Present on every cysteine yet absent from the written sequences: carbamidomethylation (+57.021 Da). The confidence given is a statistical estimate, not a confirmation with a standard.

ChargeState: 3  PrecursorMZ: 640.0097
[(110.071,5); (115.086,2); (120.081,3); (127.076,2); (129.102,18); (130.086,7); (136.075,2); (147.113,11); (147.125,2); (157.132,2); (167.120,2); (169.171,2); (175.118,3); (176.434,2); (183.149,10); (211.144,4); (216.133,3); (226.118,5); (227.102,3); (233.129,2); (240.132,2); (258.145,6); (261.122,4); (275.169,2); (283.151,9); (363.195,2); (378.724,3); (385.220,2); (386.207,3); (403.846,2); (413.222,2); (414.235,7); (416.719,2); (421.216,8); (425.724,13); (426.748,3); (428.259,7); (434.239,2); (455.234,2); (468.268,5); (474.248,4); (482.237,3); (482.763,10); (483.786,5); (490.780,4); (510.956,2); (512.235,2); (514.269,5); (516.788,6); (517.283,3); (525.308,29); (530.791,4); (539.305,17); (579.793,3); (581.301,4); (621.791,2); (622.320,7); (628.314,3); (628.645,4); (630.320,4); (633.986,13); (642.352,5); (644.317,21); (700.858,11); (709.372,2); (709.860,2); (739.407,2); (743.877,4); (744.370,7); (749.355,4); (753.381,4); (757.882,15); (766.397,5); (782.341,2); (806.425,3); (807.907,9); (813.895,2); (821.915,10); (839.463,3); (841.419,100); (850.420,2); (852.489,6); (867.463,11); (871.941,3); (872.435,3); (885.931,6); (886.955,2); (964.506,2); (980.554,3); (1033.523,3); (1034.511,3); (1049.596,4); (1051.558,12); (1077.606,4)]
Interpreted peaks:
175.118: y1
482.237: y4
581.301: y5
744.370: y6
841.419: y7
421.216: y7 2+
1051.558: y9
385.220: b3
514.269: b4
642.352: b5
739.407: b6
867.463: b7
434.239: b7 2+
964.506: b8
482.763: b8 2+
1077.606: b9
539.305: b9 2+
1034.511: y9-NH3
517.283: y9-H2O 2+
630.320: y11-NH3 2+
425.724: b7-NH3 2+
474.248: b8-NH3 2+
530.791: b9-NH3 2+
136.075: imm(Y)
Shortlist:
  IDREKPQPIPYVYGSR, 99%
Elemental formula: C87H136N24O25; Calculated monoisotopic mass: 1917.0108 Da; Mass error: -1.9 ppm; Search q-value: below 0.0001; Protein match: Glucose-6-phosphate 1-dehydrogenase X (G6pdx, Q00612); Residues: 472-487; Taxon: Mus musculus; Stretches of unproven order: I1-R3, Y13-S15

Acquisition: The study's record names Homo sapiens and Mus musculus. Sample details: strain: C57BL/6; material: cerebellum; genotype: wild type; extract: whole tissue lysate (8 M urea); method: Orbitrap Exploris 480. Peptides were produced with trypsin as the protease. Fragmentation | HCD.